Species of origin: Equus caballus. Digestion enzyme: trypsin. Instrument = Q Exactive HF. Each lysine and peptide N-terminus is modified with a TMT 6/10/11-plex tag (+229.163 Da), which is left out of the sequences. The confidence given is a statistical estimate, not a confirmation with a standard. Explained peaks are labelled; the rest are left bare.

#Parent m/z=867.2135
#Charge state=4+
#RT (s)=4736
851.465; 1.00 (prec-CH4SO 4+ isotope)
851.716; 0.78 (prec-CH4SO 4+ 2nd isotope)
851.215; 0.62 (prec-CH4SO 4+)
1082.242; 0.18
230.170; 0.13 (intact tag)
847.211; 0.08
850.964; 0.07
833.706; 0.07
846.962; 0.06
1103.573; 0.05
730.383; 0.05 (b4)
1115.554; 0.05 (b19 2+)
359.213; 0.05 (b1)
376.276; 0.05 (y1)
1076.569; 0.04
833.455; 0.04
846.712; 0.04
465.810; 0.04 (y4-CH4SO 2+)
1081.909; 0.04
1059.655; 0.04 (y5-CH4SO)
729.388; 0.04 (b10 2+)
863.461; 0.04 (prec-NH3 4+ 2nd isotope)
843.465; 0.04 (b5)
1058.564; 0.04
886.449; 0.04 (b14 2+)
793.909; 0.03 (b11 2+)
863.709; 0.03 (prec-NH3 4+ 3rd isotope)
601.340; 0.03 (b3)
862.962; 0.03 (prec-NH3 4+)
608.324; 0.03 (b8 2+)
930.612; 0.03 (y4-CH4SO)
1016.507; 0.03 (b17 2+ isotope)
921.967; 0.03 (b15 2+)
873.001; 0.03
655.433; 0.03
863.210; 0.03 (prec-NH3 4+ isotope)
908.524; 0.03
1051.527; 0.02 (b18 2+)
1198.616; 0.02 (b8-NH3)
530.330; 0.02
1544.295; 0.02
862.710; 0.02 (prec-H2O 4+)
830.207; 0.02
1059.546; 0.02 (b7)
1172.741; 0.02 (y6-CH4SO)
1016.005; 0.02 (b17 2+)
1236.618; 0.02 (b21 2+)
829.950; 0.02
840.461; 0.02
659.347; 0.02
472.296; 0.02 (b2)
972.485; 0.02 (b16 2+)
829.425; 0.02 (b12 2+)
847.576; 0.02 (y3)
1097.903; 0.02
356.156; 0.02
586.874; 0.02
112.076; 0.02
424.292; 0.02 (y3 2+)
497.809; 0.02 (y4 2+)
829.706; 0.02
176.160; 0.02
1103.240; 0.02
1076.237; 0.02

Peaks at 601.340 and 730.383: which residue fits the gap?
They sit 129.043 apart, and that matches glutamate (E) (residue mass 129.043).

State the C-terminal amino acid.
Lysine, written K.

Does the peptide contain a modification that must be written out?
Yes. Reportable: oxidation on M22.

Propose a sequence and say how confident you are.
ELEEISERLEEAGGATSAQIEM[Oxidation]NKK
Confidence in the match: confident, 99%